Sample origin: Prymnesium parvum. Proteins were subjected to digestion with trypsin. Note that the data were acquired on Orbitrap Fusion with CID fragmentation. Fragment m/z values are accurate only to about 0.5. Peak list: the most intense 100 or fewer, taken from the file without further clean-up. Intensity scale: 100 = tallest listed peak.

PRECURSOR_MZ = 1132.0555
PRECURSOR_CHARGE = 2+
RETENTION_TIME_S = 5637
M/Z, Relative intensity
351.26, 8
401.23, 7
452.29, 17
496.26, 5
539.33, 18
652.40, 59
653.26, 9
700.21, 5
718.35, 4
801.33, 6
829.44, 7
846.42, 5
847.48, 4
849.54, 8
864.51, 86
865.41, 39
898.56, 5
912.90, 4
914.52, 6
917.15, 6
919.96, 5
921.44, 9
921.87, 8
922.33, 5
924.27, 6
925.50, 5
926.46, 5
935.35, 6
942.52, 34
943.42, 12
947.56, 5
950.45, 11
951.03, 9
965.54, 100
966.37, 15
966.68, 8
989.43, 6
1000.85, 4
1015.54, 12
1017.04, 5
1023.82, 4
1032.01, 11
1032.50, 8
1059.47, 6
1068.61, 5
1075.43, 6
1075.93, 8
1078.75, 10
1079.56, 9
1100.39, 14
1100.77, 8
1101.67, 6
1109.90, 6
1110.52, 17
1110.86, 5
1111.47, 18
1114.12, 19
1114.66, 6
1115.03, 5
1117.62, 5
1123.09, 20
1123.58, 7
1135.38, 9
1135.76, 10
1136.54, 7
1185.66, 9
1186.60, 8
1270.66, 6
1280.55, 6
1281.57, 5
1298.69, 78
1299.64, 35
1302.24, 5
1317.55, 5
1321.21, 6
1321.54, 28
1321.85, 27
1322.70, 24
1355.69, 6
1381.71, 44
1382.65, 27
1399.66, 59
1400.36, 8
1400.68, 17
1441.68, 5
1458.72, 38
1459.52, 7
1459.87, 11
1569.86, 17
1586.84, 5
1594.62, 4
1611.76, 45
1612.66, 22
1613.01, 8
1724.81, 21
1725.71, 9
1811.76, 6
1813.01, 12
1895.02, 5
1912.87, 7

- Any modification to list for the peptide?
  The answer is no.

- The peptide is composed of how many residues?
  A total of 21 residues.

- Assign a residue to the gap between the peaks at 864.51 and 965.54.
  Observed 101.03, residue mass 101.05, matched to threonine (T).

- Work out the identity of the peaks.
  {"351.26": "y3 +FGK", "452.29": "y4 +T", "539.33": "y5 +S", "652.40": "y6 +L", "864.51": "y8 +PD", "965.54": "y9 +T", "1078.75": "y10 +I", "1135.76": "y11 +G", "1321.85": "y12 +W", "1458.72": "y13 +H", "1586.84": "y14 +Q", "921.87": "y17²⁺ +GAQ", "950.45": "y18²⁺ +G", "1032.01": "y19²⁺ +Y", "942.52": "b9", "1185.66": "b11 +WG", "1298.69": "b12 +I", "1399.66": "b13 +T", "1611.76": "b15 +PD", "1724.81": "b16 +L", "1811.76": "b17 +S", "1912.87": "b18 +T", "846.42": "y8-H2O", "947.56": "y9-H2O", "1117.62": "y11-H2O", "1441.68": "y13-NH3", "1569.86": "y14-NH3", "1110.52": "b10-H2O", "1111.47": "b10-NH3", "1381.71": "b13-H2O", "1895.02": "b18-H2O", "914.52": "a9", "1270.66": "a12", "1123.09": "precursor-H2O²⁺", "653.26": "y6 M+1", "865.41": "y8 M+1", "943.42": "b9 M+1", "966.37": "y9 M+1", "1186.60": "b11 M+1", "1299.64": "b12 M+1", "1322.70": "y12 M+1", "1612.66": "b15 M+1", "1725.71": "b16 M+1"}

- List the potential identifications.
  ISYGGAQQHWGITPDLSTFGK
Conf.: very high, 99%

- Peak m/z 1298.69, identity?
  The signal at m/z 1298.69 corresponds to b12, namely the first 12 residues (ISYGGAQQHWGI), charge 1+.

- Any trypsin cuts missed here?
  None.

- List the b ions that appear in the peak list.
  b9, b11, b12, b13, b15, b16, b17 and b18.

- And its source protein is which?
  glutamate-1-semialdehyde 2,1-aminomutase (AB1Y20_012004, A0AB34IPD1), residues 280 to 300.